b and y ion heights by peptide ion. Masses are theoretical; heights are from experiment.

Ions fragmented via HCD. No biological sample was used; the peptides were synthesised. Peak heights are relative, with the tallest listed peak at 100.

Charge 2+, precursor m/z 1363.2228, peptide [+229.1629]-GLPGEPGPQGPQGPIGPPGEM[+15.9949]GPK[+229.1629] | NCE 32
287.19=13 b1
376.28=4 y1
400.28=66 b2
473.33=18 y2
497.33=3 b3
530.35=25 y3
554.35=8 b4
677.39=12 y4
683.39=100 b5
691.37=1 y12++
780.45=5 b6
803.93=2 y14++
806.43=2 y5
832.44=4 y15++
837.47=14 b7
863.45=3 y6
934.52=1 b8
944.99=6 y17++
960.50=9 y7
973.50=1 y18++
1022.03=42 y19++
1057.55=28 y8
1062.58=19 b9
1114.58=36 y9
1119.60=14 b10
1163.59=25 y22++
1216.65=1 b11
1220.13=2 y23++
1227.66=1 y10
1324.71=9 y11
1344.71=11 b12
1381.73=9 y12
1401.73=9 b13
1606.85=3 y14
1611.87=9 b15
1663.87=3 y15
1668.89=6 b16

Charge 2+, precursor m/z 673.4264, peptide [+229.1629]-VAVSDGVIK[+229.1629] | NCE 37
329.24=79 b1
376.28=96 y1
400.28=79 b2
424.26=4 y6++
489.36=47 y2
499.34=54 b3
586.38=13 b4
588.43=7 y3
645.45=100 y4
701.40=77 b5
758.42=28 b6
760.48=18 y5
847.51=51 y6
857.49=45 b7
946.58=27 y7
970.58=27 b8
1017.61=54 y8

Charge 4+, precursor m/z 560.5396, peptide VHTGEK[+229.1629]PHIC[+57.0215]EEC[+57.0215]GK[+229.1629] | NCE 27
217.15=2 y2++
237.13=31 b2
297.17=8 y3++
338.18=5 b3
372.54=3 b8+++
376.28=6 y1
410.24=3 b9+++
433.30=29 y2
441.26=4 b6++
463.58=4 b10+++
506.23=6 y6++
506.60=8 b11+++
549.61=22 b12+++
558.31=13 b8++
562.77=3 y7++
572.64=4 y10+++
593.33=20 y3
602.95=11 b13+++
614.85=6 b9++
621.96=2 b14+++
634.66=8 y12+++
668.34=100 y13+++
679.82=5 y9++
694.87=2 b10++
714.03=3 y14+++
722.37=7 y4
759.39=4 b11++
823.91=7 b12++
851.41=3 y5
1011.44=2 y6

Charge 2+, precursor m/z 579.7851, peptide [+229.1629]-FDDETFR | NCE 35
175.12=74 y1
322.19=10 y2
377.24=18 b1
423.24=40 y3
492.27=58 b2
552.28=89 y4
607.29=100 b3
667.30=63 y5
736.34=70 b4
782.33=30 y6
837.38=60 b5
984.45=31 b6